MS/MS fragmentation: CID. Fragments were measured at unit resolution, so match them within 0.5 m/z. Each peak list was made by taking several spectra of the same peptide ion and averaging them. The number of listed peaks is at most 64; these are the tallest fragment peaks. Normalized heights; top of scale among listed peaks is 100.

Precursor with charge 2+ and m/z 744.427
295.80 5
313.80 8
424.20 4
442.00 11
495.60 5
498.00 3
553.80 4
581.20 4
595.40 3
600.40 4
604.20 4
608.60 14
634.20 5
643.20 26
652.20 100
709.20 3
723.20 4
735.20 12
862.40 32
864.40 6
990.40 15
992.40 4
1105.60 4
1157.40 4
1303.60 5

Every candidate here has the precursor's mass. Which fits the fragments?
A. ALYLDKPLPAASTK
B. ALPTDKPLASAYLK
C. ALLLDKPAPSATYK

ALPTDKPLASAYLK, candidate B. Matches (b and y ions) = 3 for A, 12 for B and 4 for C.

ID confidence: 99%
Fragment annotation: 652.20 [y6], 862.40 [y8], 643.20 [y12-H2O^2+], 990.40 [y9], 735.20 [precursor-H2O^2+], 1303.60 [y12], 495.60 [y9^2+], 634.20 [y6-H2O], 1105.60 [y10], 723.20 [b7], 581.20 [y5], 498.00 [b5]